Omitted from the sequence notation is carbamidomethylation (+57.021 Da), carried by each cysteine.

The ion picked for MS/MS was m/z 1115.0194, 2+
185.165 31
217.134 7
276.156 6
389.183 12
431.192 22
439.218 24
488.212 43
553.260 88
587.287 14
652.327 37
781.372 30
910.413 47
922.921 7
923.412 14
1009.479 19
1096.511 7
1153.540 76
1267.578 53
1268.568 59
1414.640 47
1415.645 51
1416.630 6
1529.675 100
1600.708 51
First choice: VIDGPFADFNGSVEEVNYEK
Est. probability: 99%
Mods: none
Monoisotopic mass: 2228.0273 Da
Mass error: -1.4 ppm
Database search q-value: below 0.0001
Source protein: Transcription termination/antitermination protein NusG (nusG, Q88QP6)
Organism: Pseudomonas putida
Order not shown by the fragments: V1-G4, P5-F6, E19-K20
Fragment ions: a2 = 185.165; y2 = 276.156; int(PFAD) = 431.192; y3 = 439.218; y4 = 553.260; y5 = 652.327; y6 = 781.372; y7 = 910.413; y16 2+ = 922.921; y8 = 1009.479; y9 = 1096.511; y10 = 1153.540; y11 = 1267.578; y12 = 1414.640; y12 isotope = 1415.645; y13 = 1529.675; y14 = 1600.708

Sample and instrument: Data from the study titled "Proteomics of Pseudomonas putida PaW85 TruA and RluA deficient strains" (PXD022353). organism=Pseudomonas putida KT2440. Conditions of this sample: strain: PaW85 (KT2440 isogenic); material: whole cells; genotype: rluA deletion; medium: M9 glucose + casamino acids; time: mid-log phase. Digestion was done with trypsin. MS instrument: LTQ Orbitrap XL.